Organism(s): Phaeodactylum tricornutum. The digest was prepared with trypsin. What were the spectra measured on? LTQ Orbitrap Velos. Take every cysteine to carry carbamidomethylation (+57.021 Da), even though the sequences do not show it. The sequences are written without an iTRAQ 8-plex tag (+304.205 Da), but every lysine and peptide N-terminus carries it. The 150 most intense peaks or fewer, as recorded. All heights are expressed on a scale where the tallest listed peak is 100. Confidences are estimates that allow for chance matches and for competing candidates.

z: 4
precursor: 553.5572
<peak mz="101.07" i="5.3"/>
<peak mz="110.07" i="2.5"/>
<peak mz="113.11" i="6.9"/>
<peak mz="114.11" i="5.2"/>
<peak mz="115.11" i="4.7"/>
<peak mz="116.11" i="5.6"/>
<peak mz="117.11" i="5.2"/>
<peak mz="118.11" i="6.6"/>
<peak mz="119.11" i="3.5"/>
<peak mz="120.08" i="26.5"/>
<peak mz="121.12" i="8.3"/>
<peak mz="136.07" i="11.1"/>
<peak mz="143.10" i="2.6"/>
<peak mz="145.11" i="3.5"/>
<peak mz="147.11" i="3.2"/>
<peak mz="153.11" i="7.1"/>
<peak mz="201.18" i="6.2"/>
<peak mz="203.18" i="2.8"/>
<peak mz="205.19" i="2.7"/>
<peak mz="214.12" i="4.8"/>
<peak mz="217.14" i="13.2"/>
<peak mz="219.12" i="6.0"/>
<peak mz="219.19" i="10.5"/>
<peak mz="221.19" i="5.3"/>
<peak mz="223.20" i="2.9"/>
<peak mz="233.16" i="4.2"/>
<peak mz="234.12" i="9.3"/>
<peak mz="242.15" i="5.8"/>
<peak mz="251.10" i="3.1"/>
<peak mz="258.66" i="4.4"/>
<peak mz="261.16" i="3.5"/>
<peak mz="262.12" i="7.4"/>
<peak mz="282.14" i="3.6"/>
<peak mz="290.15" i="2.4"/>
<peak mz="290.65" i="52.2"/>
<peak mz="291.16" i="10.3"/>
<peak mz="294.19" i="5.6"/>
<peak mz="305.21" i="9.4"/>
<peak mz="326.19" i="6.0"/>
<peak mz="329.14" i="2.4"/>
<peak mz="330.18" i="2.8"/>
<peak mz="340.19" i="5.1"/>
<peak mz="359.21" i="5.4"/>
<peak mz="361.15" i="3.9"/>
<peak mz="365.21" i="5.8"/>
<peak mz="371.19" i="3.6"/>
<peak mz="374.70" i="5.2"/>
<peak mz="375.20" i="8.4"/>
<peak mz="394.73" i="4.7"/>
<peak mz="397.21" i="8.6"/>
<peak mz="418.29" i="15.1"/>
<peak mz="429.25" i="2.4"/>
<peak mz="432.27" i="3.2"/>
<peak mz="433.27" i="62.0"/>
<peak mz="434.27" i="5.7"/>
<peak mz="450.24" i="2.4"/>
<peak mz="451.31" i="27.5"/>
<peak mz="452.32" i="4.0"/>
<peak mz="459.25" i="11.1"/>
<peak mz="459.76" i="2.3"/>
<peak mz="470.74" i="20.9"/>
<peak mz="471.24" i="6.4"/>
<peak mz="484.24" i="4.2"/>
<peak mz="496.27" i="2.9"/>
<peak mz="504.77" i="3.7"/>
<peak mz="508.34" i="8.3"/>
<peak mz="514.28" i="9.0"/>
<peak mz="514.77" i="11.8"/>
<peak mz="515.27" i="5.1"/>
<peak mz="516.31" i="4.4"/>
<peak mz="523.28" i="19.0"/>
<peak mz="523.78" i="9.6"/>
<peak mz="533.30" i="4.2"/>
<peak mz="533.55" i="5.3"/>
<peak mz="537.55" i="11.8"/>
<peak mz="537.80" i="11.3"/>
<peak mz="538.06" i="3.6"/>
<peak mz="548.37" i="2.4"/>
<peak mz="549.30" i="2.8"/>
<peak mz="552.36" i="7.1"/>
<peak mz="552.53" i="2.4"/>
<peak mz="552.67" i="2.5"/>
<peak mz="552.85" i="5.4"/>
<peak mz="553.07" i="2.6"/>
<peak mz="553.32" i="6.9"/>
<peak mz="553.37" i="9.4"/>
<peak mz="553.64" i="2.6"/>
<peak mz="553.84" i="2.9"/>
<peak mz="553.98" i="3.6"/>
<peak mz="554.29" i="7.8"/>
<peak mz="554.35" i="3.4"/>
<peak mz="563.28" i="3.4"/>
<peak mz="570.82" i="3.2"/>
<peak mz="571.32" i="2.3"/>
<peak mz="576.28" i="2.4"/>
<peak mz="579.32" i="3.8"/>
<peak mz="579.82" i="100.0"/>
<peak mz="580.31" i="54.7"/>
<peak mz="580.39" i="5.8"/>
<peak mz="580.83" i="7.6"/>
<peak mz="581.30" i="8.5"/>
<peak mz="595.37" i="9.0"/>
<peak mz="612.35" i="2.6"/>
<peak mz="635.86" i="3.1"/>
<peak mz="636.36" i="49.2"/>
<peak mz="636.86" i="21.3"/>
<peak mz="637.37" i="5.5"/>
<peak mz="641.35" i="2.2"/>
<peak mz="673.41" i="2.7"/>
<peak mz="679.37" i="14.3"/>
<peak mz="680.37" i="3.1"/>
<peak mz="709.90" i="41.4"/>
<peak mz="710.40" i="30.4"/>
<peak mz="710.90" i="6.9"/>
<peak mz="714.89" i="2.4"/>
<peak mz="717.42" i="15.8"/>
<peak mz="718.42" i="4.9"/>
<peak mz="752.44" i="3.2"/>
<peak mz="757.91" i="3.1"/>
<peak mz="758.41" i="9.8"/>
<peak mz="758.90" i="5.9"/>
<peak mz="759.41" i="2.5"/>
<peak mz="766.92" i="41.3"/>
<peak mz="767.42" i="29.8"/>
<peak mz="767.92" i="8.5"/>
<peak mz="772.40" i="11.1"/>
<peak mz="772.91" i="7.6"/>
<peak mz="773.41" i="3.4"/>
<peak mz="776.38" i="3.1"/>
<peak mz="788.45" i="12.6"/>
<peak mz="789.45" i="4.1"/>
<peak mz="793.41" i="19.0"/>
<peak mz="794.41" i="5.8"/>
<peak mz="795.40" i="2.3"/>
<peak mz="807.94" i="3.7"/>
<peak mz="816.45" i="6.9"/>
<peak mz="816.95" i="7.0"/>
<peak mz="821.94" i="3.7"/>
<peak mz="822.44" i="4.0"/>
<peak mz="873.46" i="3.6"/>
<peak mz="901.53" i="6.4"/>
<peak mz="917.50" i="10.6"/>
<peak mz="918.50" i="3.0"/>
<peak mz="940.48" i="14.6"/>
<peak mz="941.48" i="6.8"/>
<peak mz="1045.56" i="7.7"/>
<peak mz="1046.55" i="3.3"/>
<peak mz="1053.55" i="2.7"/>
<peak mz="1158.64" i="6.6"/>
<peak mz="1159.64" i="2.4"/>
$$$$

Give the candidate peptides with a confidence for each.
QM(ox)VNFILQEAHEK (prob. 0.99)

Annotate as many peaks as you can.
451.31 y1 +K | 717.42 y3 +HE | 359.21 y3^2 | 788.45 y4 +A | 394.73 y4^2 | 917.50 y5 +E | 459.25 y5^2 | 1045.56 y6 +Q | 523.28 y6^2 | 1158.64 y7 +L | 579.82 y7^2 | 636.36 y8^2 +I | 709.90 y9^2 +F | 766.92 y10^2 +N | 816.45 y11^2 +V | 433.27 b1 +Q | 580.31 b2 +M(ox) | 679.37 b3 +V | 793.41 b4 +N | 940.48 b5 +F | 450.24 y5-18^2 | 514.28 y6-18^2 | 514.77 y6-17^2 | 570.82 y7-18^2 | 757.91 y10-18^2 | 758.41 y10-17^2 | 807.94 y11-17^2 | 516.31 b2-64 | 563.28 b2-17 | 537.55 p-64^4 | 549.30 p-17^4 | 214.12 int. VN | 233.16 int. FI-28 | 234.12 int. NF-28 | 242.15 int. LQ | 261.16 int. FI | 262.12 int. NF | 329.14 int. QEA | 361.15 int. M(ox)VN | 371.19 int. LQE | 375.20 int. NFI | 101.07 immonium Q | 110.07 immonium H | 305.21 cleaved tag | 113.11 tag reporter | 114.11 tag reporter | 115.11 tag reporter | 116.11 tag reporter | 117.11 tag reporter | 118.11 tag reporter | 119.11 tag reporter | 121.12 tag reporter | 434.27 b1 M+1 | 452.32 y1 M+1 | 459.76 y5^2 M+1 | 515.27 y6-17^2 M+1 | 523.78 y6^2 M+1 | 537.80 p-64^4 M+1 | 538.06 p-64^4 M+2 | 636.86 y8^2 M+1 | 637.37 y8^2 M+2 | 680.37 b3 M+1 | 710.40 y9^2 M+1 | 710.90 y9^2 M+2 | 718.42 y3 M+1 | 758.90 y10-17^2 M+1 | 767.42 y10^2 M+1 | 767.92 y10^2 M+2 | 789.45 y4 M+1 | 794.41 b4 M+1 | 816.95 y11^2 M+1 | 918.50 y5 M+1 | 941.48 b5 M+1 | 1046.55 y6 M+1 | 1159.64 y7 M+1

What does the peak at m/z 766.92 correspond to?
For m/z 766.92, the assignment is y10^2: the last 10 residues (NFILQEAHEK), charge 2+.

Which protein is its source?
Uncharacterized protein (PTTT1_LOCUS41997, A0A8J9STW6), residues 9 to 21.

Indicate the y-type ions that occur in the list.
y1, y3, y4, y5, y6, y7, y8, y9, y10 and y11.